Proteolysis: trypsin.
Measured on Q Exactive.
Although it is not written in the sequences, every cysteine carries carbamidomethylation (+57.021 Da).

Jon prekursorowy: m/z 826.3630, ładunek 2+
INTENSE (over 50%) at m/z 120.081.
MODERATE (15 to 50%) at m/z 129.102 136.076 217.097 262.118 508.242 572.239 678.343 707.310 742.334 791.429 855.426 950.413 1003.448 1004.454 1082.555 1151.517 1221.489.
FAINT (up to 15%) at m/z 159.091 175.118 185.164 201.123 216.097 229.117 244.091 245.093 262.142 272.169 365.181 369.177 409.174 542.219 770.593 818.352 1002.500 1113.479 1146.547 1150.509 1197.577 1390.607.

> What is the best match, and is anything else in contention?
FNEDGSFIGIYM[Oxidation]DK
Conf.: fairly confident
Next best: none close

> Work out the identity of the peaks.
262.142 [y2] | 409.174 [y3] | 572.239 [y4] | 742.334 [y6] | 855.426 [y7] | 1002.500 [y8] | 1146.547 [y10] | 262.118 [b2] | 1390.607 [b12] | 129.102 [y1-18] | 508.242 [y4-64] | 678.343 [y6-64] | 791.429 [y7-64] | 1082.555 [y10-64] | 1197.577 [y11-64] | 245.093 [b2-17] | 216.097 [int. NE-28] | 244.091 [int. NE] | 120.081 [immonium F] | 136.076 [immonium Y]

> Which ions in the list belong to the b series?
b2 and b12.